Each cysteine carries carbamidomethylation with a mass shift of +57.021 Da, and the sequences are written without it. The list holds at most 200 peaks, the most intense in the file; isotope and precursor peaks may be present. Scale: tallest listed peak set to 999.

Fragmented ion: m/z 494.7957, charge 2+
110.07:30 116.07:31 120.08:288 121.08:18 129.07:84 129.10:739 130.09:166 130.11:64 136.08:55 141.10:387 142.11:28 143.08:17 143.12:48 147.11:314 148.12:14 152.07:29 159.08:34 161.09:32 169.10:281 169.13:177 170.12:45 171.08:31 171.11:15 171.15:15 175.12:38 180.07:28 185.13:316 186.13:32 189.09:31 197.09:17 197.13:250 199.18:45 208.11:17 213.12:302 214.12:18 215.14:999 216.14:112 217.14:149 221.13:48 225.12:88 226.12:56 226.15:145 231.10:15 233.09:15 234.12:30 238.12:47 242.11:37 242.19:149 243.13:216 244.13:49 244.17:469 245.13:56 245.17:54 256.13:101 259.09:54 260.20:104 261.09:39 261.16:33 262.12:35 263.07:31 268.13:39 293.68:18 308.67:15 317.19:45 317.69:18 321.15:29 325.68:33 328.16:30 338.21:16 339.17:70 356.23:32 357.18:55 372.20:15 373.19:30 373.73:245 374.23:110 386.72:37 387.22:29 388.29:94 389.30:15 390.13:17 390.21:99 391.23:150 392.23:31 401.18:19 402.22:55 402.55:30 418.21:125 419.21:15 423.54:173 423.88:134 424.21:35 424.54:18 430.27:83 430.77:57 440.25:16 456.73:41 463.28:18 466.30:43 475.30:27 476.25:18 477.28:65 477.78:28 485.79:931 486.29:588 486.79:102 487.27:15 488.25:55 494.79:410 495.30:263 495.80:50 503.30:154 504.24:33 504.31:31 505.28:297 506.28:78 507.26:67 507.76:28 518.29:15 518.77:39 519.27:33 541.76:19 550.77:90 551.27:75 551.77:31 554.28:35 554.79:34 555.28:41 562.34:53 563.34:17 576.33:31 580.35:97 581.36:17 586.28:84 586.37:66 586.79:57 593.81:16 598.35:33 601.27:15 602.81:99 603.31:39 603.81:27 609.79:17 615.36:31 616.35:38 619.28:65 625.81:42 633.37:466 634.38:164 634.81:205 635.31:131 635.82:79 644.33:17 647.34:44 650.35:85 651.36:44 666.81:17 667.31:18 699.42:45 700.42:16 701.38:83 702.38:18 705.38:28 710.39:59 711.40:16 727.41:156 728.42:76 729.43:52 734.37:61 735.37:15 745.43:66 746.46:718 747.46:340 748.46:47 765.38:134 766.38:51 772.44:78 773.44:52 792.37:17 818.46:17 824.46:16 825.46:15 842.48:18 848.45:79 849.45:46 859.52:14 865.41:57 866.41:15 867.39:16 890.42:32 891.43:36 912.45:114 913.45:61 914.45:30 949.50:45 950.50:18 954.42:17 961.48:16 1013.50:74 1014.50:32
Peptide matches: {"EILKNFPK": 0.99}
Molecular formula: C47H77N11O12; Calculated monoisotopic mass: 987.5753 Da; Error: +1.5 ppm; Bond coverage: 7 of 7; Precursor neutral mass: 987.577 Da; Order not shown by the fragments: none
Fragment ions:
120.08	Imm-F
121.08	Imm-F 13C
129.10	y(1)-H2O+
130.09	y(1)-NH3+
130.11	y(1)-H2O+ 13C
147.11	y(1)+
148.12	y(1)+ 13C
215.14	a(2)+
216.14	a(2)+ 13C
225.12	b(2)-H2O+
226.15	y(2)-H2O+
234.12	int. NF-CO
242.19	int. LK
243.13	b(2)+
244.17	y(2)+
245.13	int. FP
245.17	y(2)+ 13C
262.12	int. NF
308.67	y(5)-NH3++
317.19	y(5)++
317.69	y(5)++ 13C
338.21	b(3)-H2O+
356.23	int. LKN
373.73	y(6)++
374.23	y(6)++ 13C
390.21	int. KNF
391.23	y(3)+
392.23	y(3)+ 13C
430.27	y(7)++
430.77	y(7)++ 13C
466.30	b(4)-H2O+
485.79	precursor-H2O++
486.29	precursor-H2O++ 13C
486.79	precursor-H2O++ 13C2
488.25	y(4)-NH3+
494.79	precursor++
495.30	precursor++ 13C
495.80	precursor++ 13C2
503.30	int. LKNF
504.31	int. LKNF 13C
505.28	y(4)+
506.28	y(4)+ 13C
580.35	b(5)-H2O+
598.35	b(5)+
633.37	y(5)+
634.38	y(5)+ 13C
727.41	b(6)-H2O+
728.42	b(6)-H2O+ 13C
729.43	y(6)-NH3+
745.43	b(6)+
746.46	y(6)+
747.46	y(6)+ 13C
748.46	y(6)+ 13C2
824.46	b(7)-H2O+
842.48	b(7)+

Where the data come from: Species: Homo sapiens. Protease used: trypsin. Ions fragmented via HCD.